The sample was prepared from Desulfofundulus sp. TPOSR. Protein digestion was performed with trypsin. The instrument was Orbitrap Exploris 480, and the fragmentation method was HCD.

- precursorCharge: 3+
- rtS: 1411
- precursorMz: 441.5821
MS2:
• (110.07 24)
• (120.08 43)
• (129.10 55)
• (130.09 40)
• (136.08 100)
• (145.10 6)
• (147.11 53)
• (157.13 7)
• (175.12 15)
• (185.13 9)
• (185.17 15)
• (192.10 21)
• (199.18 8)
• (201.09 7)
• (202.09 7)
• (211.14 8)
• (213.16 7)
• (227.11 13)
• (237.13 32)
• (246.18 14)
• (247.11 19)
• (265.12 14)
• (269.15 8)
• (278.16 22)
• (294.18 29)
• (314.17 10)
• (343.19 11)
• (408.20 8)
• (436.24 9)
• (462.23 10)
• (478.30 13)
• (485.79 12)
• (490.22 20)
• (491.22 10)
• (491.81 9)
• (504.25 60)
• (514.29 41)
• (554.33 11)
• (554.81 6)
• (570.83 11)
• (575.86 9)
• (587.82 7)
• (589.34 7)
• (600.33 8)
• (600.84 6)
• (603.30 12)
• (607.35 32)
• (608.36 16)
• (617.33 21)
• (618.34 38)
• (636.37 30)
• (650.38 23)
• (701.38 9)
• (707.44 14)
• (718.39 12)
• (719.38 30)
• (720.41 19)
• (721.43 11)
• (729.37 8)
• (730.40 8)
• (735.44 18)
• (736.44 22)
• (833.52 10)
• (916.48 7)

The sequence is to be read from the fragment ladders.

The precursor at m/z 441.5821 with charge 3+ has a neutral mass of 1321.724 Da.

y ladder, starting at 19.018 for water plus a proton, read from the C-terminus:
y1 147.11: +128.09 = K
y2 294.18: +147.07 = F
y4 478.30: +184.12 = maybe A + L/I; order not shown
y5 607.35: +129.05 = E
y7 833.52: +226.17 = perhaps L/I + L/I
Beyond the last y ion, up to the whole peptide (MH+): 489.21 = an unread stretch

b ladder, starting at 1.007 for a proton, read from the N-terminus:
b? 490.22: +489.21 = an unread stretch
b? 603.30: +113.08 = L/I
b? 916.48: +313.18 = an unread stretch
Last b -> MH+ - H2O (whole peptide): 388.24 = an unread stretch

From b 603.30, y 607.35 and the neutral mass: 113.09 = L/I
From b 916.48, y 478.30 and the neutral mass: 71.04 = A
From b 916.48, y 294.18 and the neutral mass: 113.08 = L/I

Reading, N- to C-terminus: [489.21]LLEALFK (unresolved stretches are given as masses). Read L as L or I.

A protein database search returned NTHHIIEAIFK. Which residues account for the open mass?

The gap of 489.21 is NTHH, calculated 489.208.
The whole peptide comes to 1321.714 Da, against 1321.724 measured.

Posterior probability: 99%
Fragment annotation:
immonium H: 110.07
immonium F: 120.08
y1-H2O: 129.10
y1-NH3: 130.09
y1: 147.11
y2: 294.18
internal IEA: 314.17
a4: 462.23
y4: 478.30
y8++: 485.79
b4: 490.22
y9++: 554.33
y5-H2O: 589.34
b5: 603.30
y5: 607.35
y7: 833.52
b8: 916.48